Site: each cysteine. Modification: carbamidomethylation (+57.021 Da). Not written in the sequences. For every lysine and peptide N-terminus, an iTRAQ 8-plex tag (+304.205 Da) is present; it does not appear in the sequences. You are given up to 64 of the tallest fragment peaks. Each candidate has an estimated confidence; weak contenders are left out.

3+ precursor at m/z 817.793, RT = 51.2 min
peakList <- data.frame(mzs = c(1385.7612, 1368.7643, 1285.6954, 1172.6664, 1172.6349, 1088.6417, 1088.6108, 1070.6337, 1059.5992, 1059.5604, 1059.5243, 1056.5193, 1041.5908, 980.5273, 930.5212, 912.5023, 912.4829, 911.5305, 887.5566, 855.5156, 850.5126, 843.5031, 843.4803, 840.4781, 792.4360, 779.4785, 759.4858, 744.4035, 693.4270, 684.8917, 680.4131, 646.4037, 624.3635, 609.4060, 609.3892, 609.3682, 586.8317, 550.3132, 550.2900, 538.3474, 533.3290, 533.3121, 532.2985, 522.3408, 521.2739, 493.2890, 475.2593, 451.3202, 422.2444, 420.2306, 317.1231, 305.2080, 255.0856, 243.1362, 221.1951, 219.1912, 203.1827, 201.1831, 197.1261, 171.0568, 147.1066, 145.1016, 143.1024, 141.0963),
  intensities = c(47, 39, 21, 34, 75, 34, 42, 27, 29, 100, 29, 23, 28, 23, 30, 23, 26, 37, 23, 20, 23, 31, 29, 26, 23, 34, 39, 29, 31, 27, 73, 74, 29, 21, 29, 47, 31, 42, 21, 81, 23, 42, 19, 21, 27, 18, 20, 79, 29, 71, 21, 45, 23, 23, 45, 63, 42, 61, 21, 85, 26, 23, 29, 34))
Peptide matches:
- DIILQSNPLLEAFGNAK	high
Formula: C97[13C]14H183N27[15N]2O32; Calculated mass: 2450.3994 Da; Matched intensity: 17%; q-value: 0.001; Measured neutral mass: 2450.357 Da; Order taken from the database: D1-I2, S6-N7, P8-E11, G14-A16
Matched peaks:
  451.3202 y1
  533.3290 b2
  646.4037 b3
  693.4270 y4
  759.4858 b4
  840.4781 y5
  887.5566 b5
  911.5305 y6
  1070.6337 b7-H2O
  1088.6108 b7

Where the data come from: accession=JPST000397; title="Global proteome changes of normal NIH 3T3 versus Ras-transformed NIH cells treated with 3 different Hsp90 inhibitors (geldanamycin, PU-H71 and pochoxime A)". Sample origin: Mus musculus. Experimental condition: material: cultured fibroblast cells; time: 24 h treatment; medium: DMEM with 10% fetal bovine serum; mixed in run: normal NIH-3T3 and Ras-transformed NIH-3T3 cells treated with vehicle (DMSO), geldanamycin, PU-H71 or pochoxime A. The protein sample was treated with trypsin for digestion. Measurements were performed with TripleTOF 5600 as the instrument.